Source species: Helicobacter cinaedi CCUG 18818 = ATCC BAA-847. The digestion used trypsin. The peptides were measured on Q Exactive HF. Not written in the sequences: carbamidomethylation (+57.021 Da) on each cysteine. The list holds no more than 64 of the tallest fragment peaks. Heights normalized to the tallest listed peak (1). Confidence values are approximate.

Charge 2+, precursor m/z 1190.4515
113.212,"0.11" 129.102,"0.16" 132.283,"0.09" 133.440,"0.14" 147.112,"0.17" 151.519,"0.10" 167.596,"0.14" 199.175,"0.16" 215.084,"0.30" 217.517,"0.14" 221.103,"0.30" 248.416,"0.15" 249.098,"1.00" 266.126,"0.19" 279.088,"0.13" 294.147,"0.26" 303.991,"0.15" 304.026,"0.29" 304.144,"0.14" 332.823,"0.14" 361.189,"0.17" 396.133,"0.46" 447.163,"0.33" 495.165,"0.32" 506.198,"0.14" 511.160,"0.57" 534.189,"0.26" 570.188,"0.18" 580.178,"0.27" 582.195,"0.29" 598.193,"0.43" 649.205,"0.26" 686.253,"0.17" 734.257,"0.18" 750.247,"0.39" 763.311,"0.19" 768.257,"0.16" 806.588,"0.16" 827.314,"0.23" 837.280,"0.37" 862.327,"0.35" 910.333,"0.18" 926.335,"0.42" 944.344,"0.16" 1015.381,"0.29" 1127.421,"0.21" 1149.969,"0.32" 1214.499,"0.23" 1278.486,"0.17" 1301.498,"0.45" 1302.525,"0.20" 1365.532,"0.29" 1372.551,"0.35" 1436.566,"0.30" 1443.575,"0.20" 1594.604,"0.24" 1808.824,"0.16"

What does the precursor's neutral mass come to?
Result 2378.888 Da; calc: (m/z − 1.00728) × 2.

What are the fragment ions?
147.112 is y1 +K, 294.147 is y2 +M(ox), 827.314 is y6, 1278.486 is y10, 1365.532 is y11 +S, 1436.566 is y12 +A, 1594.604 is y14 +SA, 249.098 is b2 +(pyro)-QH, 396.133 is b3 +M(ox), 511.160 is b4 +D, 598.193 is b5 +S, 944.344 is b9, 1015.381 is b10 +A, 129.102 is y1-18, 361.189 is y3-64, 1372.551 is y12-64, 447.163 is b4-64, 534.189 is b5-64, 580.178 is b5-18, 768.257 is b7-18, 926.335 is b9-18, 221.103 is a2

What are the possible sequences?
1) (pyro)-QHM(ox)DSSTSAASSSNYCNQMM(ox)K [90%]
2) (pyro)-QHM(ox)DSSTSAASSSNYCNQM(ox)MK [5%]

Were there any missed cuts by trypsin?
No missed cleavages.

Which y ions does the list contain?
y1, y2, y6, y10, y11, y12 and y14.